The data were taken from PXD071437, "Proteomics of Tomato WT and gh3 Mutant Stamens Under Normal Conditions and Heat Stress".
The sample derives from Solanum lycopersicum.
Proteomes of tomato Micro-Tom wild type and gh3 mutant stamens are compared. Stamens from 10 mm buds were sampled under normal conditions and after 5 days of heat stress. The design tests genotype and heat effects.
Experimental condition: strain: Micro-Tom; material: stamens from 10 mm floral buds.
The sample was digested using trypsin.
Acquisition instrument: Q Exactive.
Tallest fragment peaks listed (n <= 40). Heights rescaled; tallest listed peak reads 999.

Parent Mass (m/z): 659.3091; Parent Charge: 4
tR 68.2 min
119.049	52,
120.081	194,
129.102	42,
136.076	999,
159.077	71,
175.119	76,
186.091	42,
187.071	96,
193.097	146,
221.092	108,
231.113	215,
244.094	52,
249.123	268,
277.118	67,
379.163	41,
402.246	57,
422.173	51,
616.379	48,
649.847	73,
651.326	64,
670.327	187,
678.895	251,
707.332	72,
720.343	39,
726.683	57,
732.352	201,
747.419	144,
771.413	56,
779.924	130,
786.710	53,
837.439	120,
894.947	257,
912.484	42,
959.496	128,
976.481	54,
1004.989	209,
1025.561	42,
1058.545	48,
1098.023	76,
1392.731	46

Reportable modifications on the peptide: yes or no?
No, none.

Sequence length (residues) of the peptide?
Length: 22 residues.

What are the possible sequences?
EFYGEGYDDSDKRIPDMTIINR [almost certain]

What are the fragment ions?
120.081 (imm. F) | 136.076 (imm. Y) | 159.077 (int(GE-CO)) | 175.119 (y1) | 187.071 (int(GE)) | 193.097 (int(YG-CO)) | 221.092 (int(YG)) | 244.094 (int(GEG)) | 249.123 (a2) | 277.118 (b2) | 402.246 (y3) | 422.173 (b3-H2O) | 616.379 (y5) | 651.326 (y16+++) | 670.327 (y17+++) | 678.895 (y11++) | 732.352 (y19+++) | 747.419 (y6) | 771.413 (y13-NH3++) | 779.924 (y13++) | 786.710 (y20+++) | 837.439 (y14++) | 894.947 (y15++) | 959.496 (y8) | 976.481 (y16++) | 1004.989 (y17++) | 1098.023 (y19++)

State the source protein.
NAD-dependent epimerase/dehydratase domain-containing protein (A0A3Q7JP21), residues 373 to 394 (not unique: other genes encoding it, 1).

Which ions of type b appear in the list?
b2.